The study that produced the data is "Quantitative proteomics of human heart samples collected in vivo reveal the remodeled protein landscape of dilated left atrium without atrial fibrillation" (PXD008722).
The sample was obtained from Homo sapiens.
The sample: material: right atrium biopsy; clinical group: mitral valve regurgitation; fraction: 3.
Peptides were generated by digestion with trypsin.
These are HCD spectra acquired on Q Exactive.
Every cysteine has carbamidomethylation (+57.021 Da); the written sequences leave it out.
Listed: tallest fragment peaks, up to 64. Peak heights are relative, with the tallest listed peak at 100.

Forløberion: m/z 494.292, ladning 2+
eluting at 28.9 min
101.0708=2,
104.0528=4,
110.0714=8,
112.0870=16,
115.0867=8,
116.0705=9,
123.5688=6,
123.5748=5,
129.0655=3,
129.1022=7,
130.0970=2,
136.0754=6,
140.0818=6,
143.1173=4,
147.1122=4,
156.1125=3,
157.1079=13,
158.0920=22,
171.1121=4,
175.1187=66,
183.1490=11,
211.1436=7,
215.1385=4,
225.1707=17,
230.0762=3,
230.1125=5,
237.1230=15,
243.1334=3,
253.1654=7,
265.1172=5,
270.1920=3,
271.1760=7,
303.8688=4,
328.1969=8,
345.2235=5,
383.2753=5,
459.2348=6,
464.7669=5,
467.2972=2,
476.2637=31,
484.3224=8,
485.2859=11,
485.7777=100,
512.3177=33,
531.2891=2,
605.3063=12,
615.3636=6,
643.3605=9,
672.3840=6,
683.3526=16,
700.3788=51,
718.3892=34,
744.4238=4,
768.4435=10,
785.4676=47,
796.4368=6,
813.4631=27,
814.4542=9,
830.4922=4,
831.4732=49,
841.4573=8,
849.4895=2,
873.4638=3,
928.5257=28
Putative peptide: RLLEMGLR (99%)
Mods: none; Theoretical neutral mass: 986.5695 Da; Matched intensity: 75%; Species: Homo sapiens
Assignments:
175.1187,y_1
345.2235,y_3
476.2637,y_4
605.3063,y_5
718.3892,y_6
831.4732,y_7
270.1920,b_2
383.2753,b_3
512.3177,b_4
643.3605,b_5
700.3788,b_6
813.4631,b_7
157.1079,y_1-H2O
158.0920,y_1-NH3
271.1760,y_2-NH3
328.1969,y_3-NH3
459.2348,y_4-NH3
814.4542,y_7-NH3
253.1654,b_2-NH3
683.3526,b_6-NH3
796.4368,b_7-NH3
484.3224,a_4
615.3636,a_5
672.3840,a_6
785.4676,a_7
485.2859,precursor-H2O++
485.7777,precursor-NH3++
143.1173,int GL-CO
171.1121,int GL
215.1385,int LE-CO
243.1334,int LE
104.0528,imm M
112.0870,imm R-NH3